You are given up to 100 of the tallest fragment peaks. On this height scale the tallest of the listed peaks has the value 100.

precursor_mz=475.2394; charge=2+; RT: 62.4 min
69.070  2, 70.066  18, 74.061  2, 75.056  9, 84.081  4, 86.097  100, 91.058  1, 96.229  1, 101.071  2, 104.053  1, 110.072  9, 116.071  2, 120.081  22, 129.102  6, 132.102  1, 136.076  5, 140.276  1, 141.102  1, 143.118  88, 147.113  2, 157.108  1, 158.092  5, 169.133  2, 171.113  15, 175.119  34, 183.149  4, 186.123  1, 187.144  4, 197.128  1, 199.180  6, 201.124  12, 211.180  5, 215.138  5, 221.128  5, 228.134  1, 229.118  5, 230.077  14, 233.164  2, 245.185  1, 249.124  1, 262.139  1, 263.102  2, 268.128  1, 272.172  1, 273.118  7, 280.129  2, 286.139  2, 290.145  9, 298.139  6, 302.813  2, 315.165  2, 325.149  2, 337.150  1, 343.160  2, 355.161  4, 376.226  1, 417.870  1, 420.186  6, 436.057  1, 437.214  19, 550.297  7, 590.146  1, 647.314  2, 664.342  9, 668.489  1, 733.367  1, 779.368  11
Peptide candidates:
#1 GIDNIFDR: near certain, 99%
Modified residues: none
Elemental formula: C41H64N12O14
Calculated monoisotopic mass: 948.4665 Da
Cleavages seen: 6 of 7
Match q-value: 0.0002
Stretches of unproven order: G1-I2
Interpreted peaks: 86.097 immonium L/I | 120.081 immonium F | 143.118 a2 | 157.108 y1-18 | 158.092 y1-17 | 171.113 b2 | 175.119 y1 | 201.124 int ID-28 | 228.134 int NI | 229.118 int ID | 230.077 int DN | 263.102 int FD | 268.128 b3-18 | 273.118 y2-17 | 286.139 b3 | 290.145 y2 | 343.160 int IDN | 420.186 y3-17 | 437.214 y3 | 550.297 y4 | 647.314 y5-17 | 664.342 y5 | 779.368 y6

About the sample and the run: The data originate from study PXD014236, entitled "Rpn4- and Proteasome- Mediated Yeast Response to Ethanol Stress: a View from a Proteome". The sample comes from Saccharomyces cerevisiae. Experimental condition: medium: YPD. Enzyme used for proteolysis: trypsin. Acquisition instrument: Q Exactive HF.